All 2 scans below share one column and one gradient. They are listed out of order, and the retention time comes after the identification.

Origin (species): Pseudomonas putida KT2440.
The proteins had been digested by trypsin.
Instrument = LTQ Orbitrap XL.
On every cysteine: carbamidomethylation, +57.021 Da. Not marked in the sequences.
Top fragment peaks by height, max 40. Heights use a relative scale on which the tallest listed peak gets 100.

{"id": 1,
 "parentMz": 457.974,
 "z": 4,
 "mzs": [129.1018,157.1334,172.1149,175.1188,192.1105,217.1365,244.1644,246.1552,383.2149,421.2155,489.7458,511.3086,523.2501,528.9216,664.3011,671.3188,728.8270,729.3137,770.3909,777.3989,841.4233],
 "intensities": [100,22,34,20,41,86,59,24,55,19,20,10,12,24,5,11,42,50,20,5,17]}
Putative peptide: MLKDSFEHAGSDKHAR
Match probability: 99%
Could also be: none found
Annotation: y1+ 175.12, y2+ 246.16, y3+ 383.21, y3++ 192.11, y4+ 511.31, y7+ 770.39, y8+ 841.42, y8++ 421.22, y9++ 489.75, y12++ 671.32, y13++ 728.83, y14+++ 528.92, a2+ 217.14
Recorded at 42.7 min

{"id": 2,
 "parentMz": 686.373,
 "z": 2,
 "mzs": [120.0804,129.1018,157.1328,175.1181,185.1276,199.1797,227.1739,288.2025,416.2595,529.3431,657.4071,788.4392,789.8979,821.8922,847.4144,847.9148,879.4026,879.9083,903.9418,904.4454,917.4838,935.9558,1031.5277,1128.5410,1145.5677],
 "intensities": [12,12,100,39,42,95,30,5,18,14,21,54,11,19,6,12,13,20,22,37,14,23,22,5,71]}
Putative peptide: LINNEMQLQLR
Match probability: 99%
Could also be: none found
Annotation: y1+ 175.12, y2+ 288.20, y3+ 416.26, y4+ 529.34, y5+ 657.41, y6+ 788.44, y7+ 917.48, y8+ 1031.53, y9+ 1145.57, b2+ 227.17, y9-NH3+ 1128.54, a2+ 199.18
Recorded at 135.4 min